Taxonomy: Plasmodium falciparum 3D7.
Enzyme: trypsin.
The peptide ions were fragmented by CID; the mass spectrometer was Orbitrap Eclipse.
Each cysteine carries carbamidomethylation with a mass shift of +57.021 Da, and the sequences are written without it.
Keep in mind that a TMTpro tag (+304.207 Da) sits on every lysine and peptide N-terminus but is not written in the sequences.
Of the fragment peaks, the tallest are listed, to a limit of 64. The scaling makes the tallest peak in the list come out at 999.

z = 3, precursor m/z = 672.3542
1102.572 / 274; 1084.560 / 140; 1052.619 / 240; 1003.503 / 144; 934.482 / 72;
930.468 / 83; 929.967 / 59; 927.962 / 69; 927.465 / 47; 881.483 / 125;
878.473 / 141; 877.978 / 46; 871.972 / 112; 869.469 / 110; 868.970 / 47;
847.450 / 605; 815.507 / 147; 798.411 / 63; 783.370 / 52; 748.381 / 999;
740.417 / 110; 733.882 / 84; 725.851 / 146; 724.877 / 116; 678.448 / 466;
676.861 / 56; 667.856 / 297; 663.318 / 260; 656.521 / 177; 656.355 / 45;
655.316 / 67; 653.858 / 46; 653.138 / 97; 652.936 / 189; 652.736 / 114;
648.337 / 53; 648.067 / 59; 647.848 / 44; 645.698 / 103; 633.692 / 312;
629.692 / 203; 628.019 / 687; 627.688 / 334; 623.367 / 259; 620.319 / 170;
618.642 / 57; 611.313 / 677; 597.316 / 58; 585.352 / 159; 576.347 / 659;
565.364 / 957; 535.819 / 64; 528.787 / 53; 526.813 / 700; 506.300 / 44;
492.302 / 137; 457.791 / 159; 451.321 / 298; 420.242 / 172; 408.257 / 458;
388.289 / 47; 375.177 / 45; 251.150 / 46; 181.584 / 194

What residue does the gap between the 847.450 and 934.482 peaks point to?
The gap is 87.032, which matches serine (S), residue mass 87.032.

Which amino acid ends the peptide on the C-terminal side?
K, that is, lysine.

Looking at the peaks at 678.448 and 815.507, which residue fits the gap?
The residue mass of histidine (H) is 137.059, which matches the gap of 137.059.

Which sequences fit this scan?
DVNDVSS[Phospho]VHLNK - very high, 98%

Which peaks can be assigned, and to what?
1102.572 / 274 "b8-H3PO4"; 1084.560 / 140 "none"; 1052.619 / 240 "none"; 1003.503 / 144 "b7-H3PO4"; 934.482 / 72 "b6";
930.468 / 83 "none"; 929.967 / 59 "none"; 927.962 / 69 "none"; 927.465 / 47 "none"; 881.483 / 125 "none";
878.473 / 141 "none"; 877.978 / 46 "none"; 871.972 / 112 "none"; 869.469 / 110 "none"; 868.970 / 47 "none";
847.450 / 605 "b5"; 815.507 / 147 "y4"; 798.411 / 63 "y11(2+)"; 783.370 / 52 "none"; 748.381 / 999 "b4";
740.417 / 110 "none"; 733.882 / 84 "b11-H3PO4(2+)"; 725.851 / 146 "b10(2+)"; 724.877 / 116 "none"; 678.448 / 466 "y3";
676.861 / 56 "b10-H3PO4(2+)"; 667.856 / 297 "none"; 663.318 / 260 "none"; 656.521 / 177 "none"; 656.355 / 45 "none";
655.316 / 67 "none"; 653.858 / 46 "none"; 653.138 / 97 "none"; 652.936 / 189 "none"; 652.736 / 114 "none";
648.337 / 53 "none"; 648.067 / 59 "none"; 647.848 / 44 "none"; 645.698 / 103 "none"; 633.692 / 312 "none";
629.692 / 203 "none"; 628.019 / 687 "none"; 627.688 / 334 "none"; 623.367 / 259 "none"; 620.319 / 170 "b9-H3PO4(2+)";
618.642 / 57 "none"; 611.313 / 677 "none"; 597.316 / 58 "none"; 585.352 / 159 "y8-H3PO4(2+)"; 576.347 / 659 "none";
565.364 / 957 "y2"; 535.819 / 64 "y7-H3PO4(2+)"; 528.787 / 53 "none"; 526.813 / 700 "none"; 506.300 / 44 "none";
492.302 / 137 "y6-H3PO4(2+)"; 457.791 / 159 "y5(2+)"; 451.321 / 298 "y1"; 420.242 / 172 "b1"; 408.257 / 458 "y4(2+)";
388.289 / 47 "none"; 375.177 / 45 "none"; 251.150 / 46 "internal HL"; 181.584 / 194 "none"

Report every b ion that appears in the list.
b1, b4, b5, b6 and b10.

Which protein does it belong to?
Phd finger protein, putative (PF3D7_0310200, O77336), residues 1430 to 1441.